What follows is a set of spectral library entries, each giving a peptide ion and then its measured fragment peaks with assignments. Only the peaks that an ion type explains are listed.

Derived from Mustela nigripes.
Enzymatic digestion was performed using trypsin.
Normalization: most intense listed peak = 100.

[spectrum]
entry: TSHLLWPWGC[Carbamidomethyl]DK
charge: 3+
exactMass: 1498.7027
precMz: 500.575
M/Z,Height [%],label
262.140,33,y2+
326.145,49,b3+
381.665,29,y6++
422.171,29,y3+
439.230,72,b4+
479.188,100,y4+
552.314,73,b5+
762.325,72,y6+
Match confidence: 99%

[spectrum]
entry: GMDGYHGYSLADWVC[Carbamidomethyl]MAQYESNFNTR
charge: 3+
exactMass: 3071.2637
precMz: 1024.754
M/Z,Height [%],label
173.129,9,SL-CO internal
175.119,17,y1+
183.113,6,SL-H2O internal
200.104,8,AQ internal
201.123,8,SL internal
258.159,8,y2-H2O+
260.106,9,VC[Carbamidomethyl] internal
264.084,12,C[Carbamidomethyl]M-CO internal
274.119,12,DW-CO internal
276.167,13,y2+
286.152,5,WV internal
292.079,18,C[Carbamidomethyl]M internal
302.113,13,DW internal
363.115,18,C[Carbamidomethyl]MA internal
380.144,5,YES internal
390.210,16,y3+
446.188,5,WVC[Carbamidomethyl] internal
491.175,8,C[Carbamidomethyl]MAQ internal
537.277,23,y4+
570.757,8,y9-H2O++
634.256,9,b12++
651.324,18,y5+
661.236,11,b6+
718.266,8,b7+
721.323,5,y6-NH3+
727.295,15,b13++
738.353,59,y6+
776.822,6,b14++
849.380,8,y7-H2O+
867.394,67,y7+
881.318,15,b8+
950.339,6,b9-H2O+
968.344,11,b9+
1013.421,8,y8-NH3+
1030.457,100,y8+
1063.434,8,b10-H2O+
1081.439,16,b10+
1124.483,5,a11+
1140.507,10,y9-H2O+
1141.494,23,y9-NH3+
1152.478,24,b11+
1158.519,64,y9+
1212.528,12,y10-NH3+
1229.556,73,y10+
1267.504,81,b12+
1360.596,34,y11+
1425.593,13,a13+
1453.588,31,b13+
1503.611,14,y12-NH3+
1520.624,66,y12+
1524.665,6,a14+
1552.648,33,b14+
1712.693,7,b15+
Match confidence: 90%

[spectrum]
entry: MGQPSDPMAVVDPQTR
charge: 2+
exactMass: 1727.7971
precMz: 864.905
M/Z,Height [%],label
175.119,9,y1+
186.088,7,GQ internal
189.069,5,b2+
226.119,5,QP internal
229.100,7,PM internal
282.109,7,PSD-H2O internal
300.118,19,PSD internal
317.127,27,b3+
397.169,6,PSDP internal
415.168,5,DPMA internal
501.278,100,y4+
616.313,8,y5+
698.324,8,y13-NH3++
706.845,12,y13++
715.370,22,y6+
761.875,5,y14-H2O++
814.449,23,y7+
885.480,22,y8+
1016.520,7,y9+
1113.575,88,y10+
1228.602,12,y11+
1315.629,7,y12+
1412.692,34,y13+
Match confidence: 99%

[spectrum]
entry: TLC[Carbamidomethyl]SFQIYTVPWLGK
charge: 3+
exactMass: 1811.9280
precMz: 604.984
M/Z,Height [%],label
171.115,2,LG internal
173.128,6,TV-CO internal
186.125,2,y2-H2O+
187.144,51,a2+
197.129,9,b2-H2O+
201.123,8,TV internal
204.134,16,y2+
215.139,14,b2+
237.126,3,YT-CO internal
246.126,3,LC[Carbamidomethyl]-CO internal
247.108,8,YT-H2O internal
248.069,6,C[Carbamidomethyl]S internal
256.143,14,PW-CO internal
265.120,5,YT internal
274.120,4,LC[Carbamidomethyl] internal
276.133,4,FQ internal
284.137,35,PW internal
300.680,5,y5++
317.218,24,y3+
363.164,7,SFQ internal
375.171,6,b3+
377.128,9,C[Carbamidomethyl]SF-H2O internal
395.138,9,C[Carbamidomethyl]SF internal
397.223,18,PWL internal
444.195,3,b4-H2O+
454.243,6,PWLG internal
462.204,5,b4+
503.299,9,y4+
591.260,13,b5-H2O+
600.349,100,y5+
609.271,4,b5+
699.416,12,y6+
719.318,10,b6-H2O+
737.332,10,b6+
800.464,21,y7+
832.411,4,b7-H2O+
850.415,7,b7+
963.523,14,y8+
Match confidence: 99%

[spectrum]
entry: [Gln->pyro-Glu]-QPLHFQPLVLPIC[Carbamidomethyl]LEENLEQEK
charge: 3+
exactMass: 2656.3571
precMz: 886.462
M/Z,Height [%],label
183.149,46,PL-CO internal
200.140,7,NL-CO internal
211.143,23,PL internal
228.135,5,NL internal
230.114,5,EQ-CO internal
246.127,13,IC[Carbamidomethyl]-CO internal
258.110,7,EQ internal
258.143,8,y2-H2O+
274.122,10,IC[Carbamidomethyl] internal
276.158,7,y2+
367.685,7,b6++
371.175,19,PIC[Carbamidomethyl] internal
386.203,11,y3-H2O+
387.189,9,y3-NH3+
404.215,7,y3+
416.211,16,b7++
459.236,18,b4+
472.753,11,b8++
533.257,15,y4+
578.309,11,a5+
606.304,20,b5+
613.297,10,PIC[Carbamidomethyl]LE internal
623.334,9,PLHFQ internal
706.371,8,a6+
734.362,100,b6+
742.340,9,PIC[Carbamidomethyl]LEE internal
751.362,12,y12++
760.382,18,y6+
889.425,23,y7+
944.494,48,b8+
1018.474,37,y8+
1043.566,77,b9+
1131.546,21,y9+
1156.646,54,b10+
1274.571,8,y10-NH3+
1291.578,38,y10+
1404.677,10,y11+
1501.723,35,y12+
Match confidence: 99%